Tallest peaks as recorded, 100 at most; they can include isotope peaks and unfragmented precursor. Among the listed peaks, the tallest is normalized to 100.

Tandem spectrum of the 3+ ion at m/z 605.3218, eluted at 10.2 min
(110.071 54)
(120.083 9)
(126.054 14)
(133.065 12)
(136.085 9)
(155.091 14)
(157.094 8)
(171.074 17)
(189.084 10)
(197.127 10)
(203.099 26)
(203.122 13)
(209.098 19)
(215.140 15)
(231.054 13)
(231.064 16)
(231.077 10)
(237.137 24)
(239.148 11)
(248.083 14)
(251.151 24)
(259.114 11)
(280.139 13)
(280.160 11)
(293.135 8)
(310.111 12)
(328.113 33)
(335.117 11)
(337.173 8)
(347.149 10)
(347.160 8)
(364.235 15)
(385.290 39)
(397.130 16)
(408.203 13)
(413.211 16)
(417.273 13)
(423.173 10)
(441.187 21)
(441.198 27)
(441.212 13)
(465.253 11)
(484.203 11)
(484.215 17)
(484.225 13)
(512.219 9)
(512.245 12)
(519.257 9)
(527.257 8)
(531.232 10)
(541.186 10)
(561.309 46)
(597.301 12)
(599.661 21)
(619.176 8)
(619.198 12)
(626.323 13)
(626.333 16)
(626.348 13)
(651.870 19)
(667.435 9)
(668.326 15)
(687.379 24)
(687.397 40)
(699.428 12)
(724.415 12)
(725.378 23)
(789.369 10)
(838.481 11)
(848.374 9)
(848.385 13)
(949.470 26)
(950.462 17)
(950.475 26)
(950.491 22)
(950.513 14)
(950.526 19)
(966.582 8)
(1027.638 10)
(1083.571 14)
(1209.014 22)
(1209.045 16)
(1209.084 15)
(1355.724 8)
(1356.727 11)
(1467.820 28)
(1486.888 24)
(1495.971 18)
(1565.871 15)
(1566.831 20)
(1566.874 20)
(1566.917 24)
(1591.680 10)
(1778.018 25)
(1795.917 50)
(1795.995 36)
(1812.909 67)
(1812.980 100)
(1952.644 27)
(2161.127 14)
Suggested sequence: (pyro)-QSELAAHQKKILHVDN
Est. probability: 99%
Alternatives: nothing close
Calculated monoisotopic mass: 1812.9482 Da
Matched intensity: 29%
Bond coverage: 10 of 15
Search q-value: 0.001
Taxon: Homo sapiens
Measured neutral mass: 1812.944 Da
Residues the ladder does not order: Q1-E3, A6-Q8, K10-I11
Fragment annotation: immonium H = 110.07, y1 = 133.07, a2 = 171.07, y2-NH3 = 231.06, y2 = 248.08, internal-AAH = 280.14, b3-H2O = 310.11, b3 = 328.11, y3 = 347.16, internal-ILH = 364.24, internal-AAHQ = 408.20, a4 = 413.21, b4-H2O = 423.17, b4 = 441.20, internal-AHQK = 465.25, y4 = 484.22, b5 = 512.25, y5 = 597.30, parent-NH3 3+ = 599.66, y11 2+ = 651.87, y12 2+ = 687.38, b13-H2O 2+ = 725.38, y7 = 838.48, b8 = 848.39, y8 = 966.58, y12-H2O = 1355.72, y12-NH3 = 1356.73, b13 = 1467.82, y13 = 1486.89, b14 = 1566.87

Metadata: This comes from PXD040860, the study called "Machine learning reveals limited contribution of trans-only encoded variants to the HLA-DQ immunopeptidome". The analysed material came from Homo sapiens. Recorded for this sample: run type: fraction series; strain: IHW09060; material: HLA-homozygous B lymphoblastoid cells; medium: RPMI with 15% fetal bovine serum and sodium pyruvate; extract: HLA-DQ-bound peptides (SPVL3 antibody affinity eluate); fraction: RP-HPLC fraction 18. Digestion: none; peptides measured without protease treatment. MS/MS acquired on TripleTOF 5600.